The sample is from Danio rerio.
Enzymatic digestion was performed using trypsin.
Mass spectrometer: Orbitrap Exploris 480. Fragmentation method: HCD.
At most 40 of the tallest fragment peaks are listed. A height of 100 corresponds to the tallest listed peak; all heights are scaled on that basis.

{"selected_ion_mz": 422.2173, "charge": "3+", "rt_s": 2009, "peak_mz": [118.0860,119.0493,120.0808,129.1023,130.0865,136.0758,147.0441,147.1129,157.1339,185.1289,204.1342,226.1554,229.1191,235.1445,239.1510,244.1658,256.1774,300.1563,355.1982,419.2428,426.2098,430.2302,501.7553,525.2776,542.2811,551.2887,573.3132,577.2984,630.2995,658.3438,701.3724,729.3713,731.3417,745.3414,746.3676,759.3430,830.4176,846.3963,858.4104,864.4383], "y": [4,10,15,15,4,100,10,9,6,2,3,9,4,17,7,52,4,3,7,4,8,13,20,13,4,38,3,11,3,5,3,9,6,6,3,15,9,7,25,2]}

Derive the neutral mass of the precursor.
M = (m/z − 1.00728) × 3 = 1263.630 Da.

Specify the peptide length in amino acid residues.
A total of 11 residues.

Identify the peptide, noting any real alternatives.
YVRPGN(deam)GFEPK
P(correct): 0.98

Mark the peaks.
136.0758 [Y immonium] | 244.1658 [y2] | 551.2887 [y10^2] | 501.7553 [y9^2] | 235.1445 [a2] | 129.1023 [y1-H2O] | 120.0808 [F immonium] | 577.2984 [y5] | 226.1554 [y2-H2O] | 147.1129 [y1] | 426.2098 [internal RPGN(deam)] | 846.3963 [y8] | 355.1982 [y3-H2O] | 731.3417 [y7-H2O] | 256.1774 [internal VR] | 130.0865 [y1-NH3] | 542.2811 [y10-H2O^2] | 419.2428 [b3] | 573.3132 [b5]

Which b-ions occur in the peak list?
b3 and b5.

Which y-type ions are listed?
y1, y2, y5, y8, y9 and y10.

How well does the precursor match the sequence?
The computed m/z is 422.2155; the error is therefore +4.2 ppm.

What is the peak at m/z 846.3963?
Identity of m/z 846.3963: y8 - the last 8 residues (PGNGFEPK), charge 1+.